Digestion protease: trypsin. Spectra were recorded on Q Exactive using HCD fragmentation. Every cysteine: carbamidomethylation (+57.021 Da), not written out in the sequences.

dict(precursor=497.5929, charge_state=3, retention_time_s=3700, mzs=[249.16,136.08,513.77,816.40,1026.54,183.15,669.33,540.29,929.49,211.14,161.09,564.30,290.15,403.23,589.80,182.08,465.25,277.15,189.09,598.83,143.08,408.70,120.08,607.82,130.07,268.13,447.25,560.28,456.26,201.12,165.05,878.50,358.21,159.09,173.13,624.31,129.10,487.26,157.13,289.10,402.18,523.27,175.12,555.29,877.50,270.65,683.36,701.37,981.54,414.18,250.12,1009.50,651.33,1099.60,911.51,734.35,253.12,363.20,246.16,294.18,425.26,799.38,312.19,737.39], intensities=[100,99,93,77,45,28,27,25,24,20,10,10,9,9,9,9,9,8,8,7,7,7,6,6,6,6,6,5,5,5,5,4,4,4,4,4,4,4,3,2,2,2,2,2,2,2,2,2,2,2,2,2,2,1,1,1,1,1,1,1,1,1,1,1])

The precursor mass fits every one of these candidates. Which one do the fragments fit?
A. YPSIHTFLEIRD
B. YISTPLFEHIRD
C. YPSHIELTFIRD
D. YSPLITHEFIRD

(B)

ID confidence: confident, 99%
Fragment ions:
- 290.15: y(2)
- 403.23: y(3)
- 540.29: y(4)
- 270.65: y(4)++
- 669.33: y(5)
- 816.40: y(6)
- 408.70: y(6)++
- 929.49: y(7)
- 465.25: y(7)++
- 1026.54: y(8)
- 513.77: y(8)++
- 564.30: y(9)++
- 607.82: y(10)++
- 277.15: b(2)
- 651.33: y(5)-H2O
- 799.38: y(6)-NH3
- 555.29: y(9)-H2O++
- 249.16: a(2)
- 161.09: internal ST-CO
- 173.13: internal IS-CO
- 183.15: internal PL-CO
- 189.09: internal ST
- 201.12: internal IS
- 211.14: internal PL
- 294.18: internal TPL-H2O
- 312.19: internal TPL
- 358.21: internal PLF
- 414.18: internal FEH
- 487.26: internal PLFE
- 624.31: internal PLFEH
- 120.08: imm. F
- 136.08: imm. Y